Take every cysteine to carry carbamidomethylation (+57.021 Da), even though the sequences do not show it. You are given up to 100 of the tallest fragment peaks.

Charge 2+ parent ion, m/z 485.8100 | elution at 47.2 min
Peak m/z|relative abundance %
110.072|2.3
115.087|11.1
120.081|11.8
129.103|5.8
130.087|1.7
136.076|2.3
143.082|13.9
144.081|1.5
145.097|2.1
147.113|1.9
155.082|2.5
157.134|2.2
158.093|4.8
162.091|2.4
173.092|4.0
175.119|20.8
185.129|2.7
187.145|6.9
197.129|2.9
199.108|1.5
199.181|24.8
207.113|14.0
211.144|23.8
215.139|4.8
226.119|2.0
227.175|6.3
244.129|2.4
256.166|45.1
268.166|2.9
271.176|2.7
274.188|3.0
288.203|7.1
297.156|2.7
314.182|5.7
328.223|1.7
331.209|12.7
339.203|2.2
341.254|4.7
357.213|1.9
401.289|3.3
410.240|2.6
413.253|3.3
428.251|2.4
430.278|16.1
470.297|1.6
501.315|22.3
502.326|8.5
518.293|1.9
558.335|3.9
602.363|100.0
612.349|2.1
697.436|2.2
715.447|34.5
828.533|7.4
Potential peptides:
- AALITAVGVR (0.90)
PTMs: none
Formula: C43H79N13O12
Matched intensity: 74%
Backbone bonds with an ion: 8 of 9
Residues the ladder does not order: none
Fragment assignments:
a2 115.087
b2 143.082
int TA-CO 145.097
int TA-H2O 155.082
int AL-CO 157.134
y1-NH3 158.093
int TA 173.092
y1 175.119
int AL 185.129
int IT-CO 187.145
int IT-H2O 197.129
int LI-CO 199.181
int IT 215.139
int LI 227.175
b3 256.166
y2 274.188
y3-NH3 314.182
int LIT 328.223
y3 331.209
y4-NH3 413.253
y4 430.278
b5 470.297
y5 501.315
y6 602.363
y7 715.447
y8 828.533

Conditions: The specimen is from Homo sapiens. Ion dissociation was performed by HCD.